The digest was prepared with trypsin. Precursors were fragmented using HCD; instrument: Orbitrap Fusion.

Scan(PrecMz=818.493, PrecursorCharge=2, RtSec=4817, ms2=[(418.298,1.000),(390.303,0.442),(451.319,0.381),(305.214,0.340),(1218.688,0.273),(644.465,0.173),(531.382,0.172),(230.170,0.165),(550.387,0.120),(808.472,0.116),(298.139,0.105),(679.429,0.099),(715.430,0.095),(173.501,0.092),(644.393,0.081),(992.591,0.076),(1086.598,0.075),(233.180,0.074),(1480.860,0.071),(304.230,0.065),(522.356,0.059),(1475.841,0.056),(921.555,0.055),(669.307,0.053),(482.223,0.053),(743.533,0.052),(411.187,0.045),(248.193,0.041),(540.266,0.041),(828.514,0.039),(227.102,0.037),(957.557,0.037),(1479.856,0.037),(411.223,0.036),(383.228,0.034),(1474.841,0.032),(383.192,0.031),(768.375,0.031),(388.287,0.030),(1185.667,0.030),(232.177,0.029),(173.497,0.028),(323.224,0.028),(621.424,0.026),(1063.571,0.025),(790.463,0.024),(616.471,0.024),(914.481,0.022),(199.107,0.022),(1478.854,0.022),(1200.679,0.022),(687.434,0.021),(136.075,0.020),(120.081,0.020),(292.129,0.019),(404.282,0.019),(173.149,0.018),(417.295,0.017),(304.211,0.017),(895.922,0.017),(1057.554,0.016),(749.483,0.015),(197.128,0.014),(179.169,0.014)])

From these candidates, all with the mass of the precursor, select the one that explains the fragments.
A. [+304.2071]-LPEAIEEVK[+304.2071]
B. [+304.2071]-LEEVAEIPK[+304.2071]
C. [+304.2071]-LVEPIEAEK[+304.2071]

Answer: A, [+304.2071]-LPEAIEEVK[+304.2071].

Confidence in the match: very strong, 99%
Fragment ions:
199.107  PE-CO internal
227.102  PE internal
298.139  PEA internal
305.214  tag ion
390.303  a1
411.223  PEAI internal
418.298  b1
451.319  y1
540.266  PEAIE internal
550.387  y2
644.393  b3
669.307  PEAIEE internal
679.429  y3
687.434  a4
715.430  b4
790.463  y4-H2O
808.472  y4
828.514  b5
921.555  y5
957.557  b6
992.591  y6
1086.598  b7
1185.667  b8
1200.679  y8-H2O
1218.688  y8